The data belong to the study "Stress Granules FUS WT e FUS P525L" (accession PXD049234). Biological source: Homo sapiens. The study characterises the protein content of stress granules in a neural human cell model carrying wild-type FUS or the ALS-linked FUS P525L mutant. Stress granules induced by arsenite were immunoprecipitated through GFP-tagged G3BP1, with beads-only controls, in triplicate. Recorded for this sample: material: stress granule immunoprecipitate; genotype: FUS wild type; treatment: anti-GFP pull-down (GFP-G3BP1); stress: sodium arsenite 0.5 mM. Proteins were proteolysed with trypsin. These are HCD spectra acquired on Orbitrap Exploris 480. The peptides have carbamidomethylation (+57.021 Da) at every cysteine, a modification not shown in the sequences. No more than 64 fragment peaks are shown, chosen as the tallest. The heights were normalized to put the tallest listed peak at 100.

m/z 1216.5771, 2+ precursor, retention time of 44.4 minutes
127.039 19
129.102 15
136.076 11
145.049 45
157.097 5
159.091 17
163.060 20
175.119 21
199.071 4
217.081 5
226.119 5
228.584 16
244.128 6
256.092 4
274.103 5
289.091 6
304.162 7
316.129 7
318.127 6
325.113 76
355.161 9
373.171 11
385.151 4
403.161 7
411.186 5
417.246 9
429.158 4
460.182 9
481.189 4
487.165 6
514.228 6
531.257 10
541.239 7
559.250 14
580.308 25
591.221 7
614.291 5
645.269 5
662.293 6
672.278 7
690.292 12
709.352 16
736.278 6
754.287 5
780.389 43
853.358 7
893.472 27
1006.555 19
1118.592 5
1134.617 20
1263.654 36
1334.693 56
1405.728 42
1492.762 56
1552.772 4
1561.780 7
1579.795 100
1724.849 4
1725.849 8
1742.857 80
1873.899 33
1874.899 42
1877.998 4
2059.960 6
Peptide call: VGSEWMYSSAAEQLLAEYLER
Confidence: firm
Precursor mass error: +1.3 ppm; Matched intensity: 78%; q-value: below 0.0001; Protein: 5'-3' exoribonuclease 1 (XRN1, Q8IZH2); Protein's organism: Homo sapiens; Stretches of unproven order: V1-G2
Peaks accounted for: 175.12 -> y1, 304.16 -> y2, 417.25 -> y3, 580.31 -> y4, 709.35 -> y5, 780.39 -> y6, 893.47 -> y7, 1006.56 -> y8, 1134.62 -> y9, 1263.65 -> y10, 1334.69 -> y11, 1405.73 -> y12, 1492.76 -> y13, 1579.80 -> y14, 1742.86 -> y15, 1873.90 -> y16, 2059.96 -> y17, 157.10 -> b2, 244.13 -> b3, 373.17 -> b4, 559.25 -> b5, 690.29 -> b6, 853.36 -> b7, 1561.78 -> y14-H2O, 1724.85 -> y15-H2O, 226.12 -> b3-H2O, 355.16 -> b4-H2O, 541.24 -> b5-H2O, 672.28 -> b6-H2O, 129.10 -> a2, 531.26 -> a5, 662.29 -> a6, 199.07 -> internal SE-H2O, 217.08 -> internal SE, 256.09 -> internal GSE-H2O, 274.10 -> internal GSE, 316.13 -> internal EW, 318.13 -> internal WM, 385.15 -> internal SEW-H2O, 403.16 -> internal SEW, 460.18 -> internal GSEW, 481.19 -> internal WMY, 136.08 -> immonium Y, 159.09 -> immonium W, 1725.85 -> y15-H2O iso1, 1874.90 -> y16 iso1